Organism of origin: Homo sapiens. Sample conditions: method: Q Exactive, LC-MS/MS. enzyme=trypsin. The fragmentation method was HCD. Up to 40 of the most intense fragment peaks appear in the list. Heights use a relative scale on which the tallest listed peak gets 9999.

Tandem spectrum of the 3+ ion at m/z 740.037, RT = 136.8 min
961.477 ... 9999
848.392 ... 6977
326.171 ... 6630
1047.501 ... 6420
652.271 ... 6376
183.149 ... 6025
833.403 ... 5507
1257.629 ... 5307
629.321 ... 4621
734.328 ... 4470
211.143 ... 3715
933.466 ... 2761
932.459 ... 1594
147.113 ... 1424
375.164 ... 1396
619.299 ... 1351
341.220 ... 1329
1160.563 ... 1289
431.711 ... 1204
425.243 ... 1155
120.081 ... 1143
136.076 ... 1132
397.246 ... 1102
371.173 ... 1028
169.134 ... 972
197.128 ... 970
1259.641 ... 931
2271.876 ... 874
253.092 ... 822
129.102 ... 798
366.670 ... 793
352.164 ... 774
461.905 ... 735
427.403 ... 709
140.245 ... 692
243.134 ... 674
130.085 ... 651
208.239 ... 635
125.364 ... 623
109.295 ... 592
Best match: GN(deam)QHDVPVIPLDVVDNQTEK (more likely than not, 65%); or GNQ(deam)HDVPVIPLDVVDNQTEK (less likely, 35%)
These differ only in where the modification sits.
Observed mass: 2217.089 Da
Fragment ions (first sequence): 129.102 is y1-H2O+, 130.085 is y1-NH3+, 147.113 is y1+, 169.134 is internal-VP-CO, 183.149 is internal-IP-CO, 197.128 is internal-VP, 211.143 is internal-IP, 253.092 is internal-HD, 326.171 is internal-PLD, 352.164 is internal-HDV, 375.164 is b7++, 425.243 is internal-PLDV, 619.299 is y5+, 629.321 is y11++, 652.271 is b6+, 734.328 is y6+, 833.403 is y7+, 848.392 is b8+, 932.459 is y8+, 961.477 is b9+, 1047.501 is y9+, 1160.563 is y10+, 1257.629 is y11+